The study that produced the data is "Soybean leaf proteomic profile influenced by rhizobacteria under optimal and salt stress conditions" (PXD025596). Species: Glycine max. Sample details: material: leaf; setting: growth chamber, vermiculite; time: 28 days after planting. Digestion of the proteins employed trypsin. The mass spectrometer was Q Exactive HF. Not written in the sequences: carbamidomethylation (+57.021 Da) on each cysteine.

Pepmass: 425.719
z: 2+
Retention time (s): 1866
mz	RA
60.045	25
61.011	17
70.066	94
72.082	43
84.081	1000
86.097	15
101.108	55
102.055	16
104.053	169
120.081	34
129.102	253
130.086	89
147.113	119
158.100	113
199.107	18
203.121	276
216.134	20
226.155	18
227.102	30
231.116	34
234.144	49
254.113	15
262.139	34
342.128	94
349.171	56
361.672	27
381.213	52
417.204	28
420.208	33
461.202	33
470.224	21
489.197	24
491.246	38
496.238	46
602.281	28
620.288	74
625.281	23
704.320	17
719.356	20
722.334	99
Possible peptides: {"KPEDFSK": "almost certain"}
Modifications: none | Elemental formula: C38H59N9O13 | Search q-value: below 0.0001 | Neutral mass: 849.423 Da | Order not shown by the fragments: none
Fragment assignments: K-NH3 immonium 84.081 | y1-H2O 129.102 | y1 147.113 | y6 722.334 | internal-PED 342.128 | P immonium 70.066 | y1-NH3 130.086 | a1 101.108 | y3 381.213 | y2 234.144 | y4 496.238 | F immonium 120.081 | b4-NH3(2+) 227.102 | prec-NH3(2+) 417.204 | y6(2+) 361.672 | S immonium 60.045 | internal-PEDF 489.197 | y5 625.281 | b4 470.224 | y2-H2O 216.134 | b2 226.155 | b6 704.320 | E immonium 102.055
Another precursor seems to contribute: MVEAASDK, 2+, precursor 425.70. Ions: b2 231.116 | y2 262.139 | y3 349.171 | y4 420.208 | y5 491.246 | y6 620.288 | y7 719.356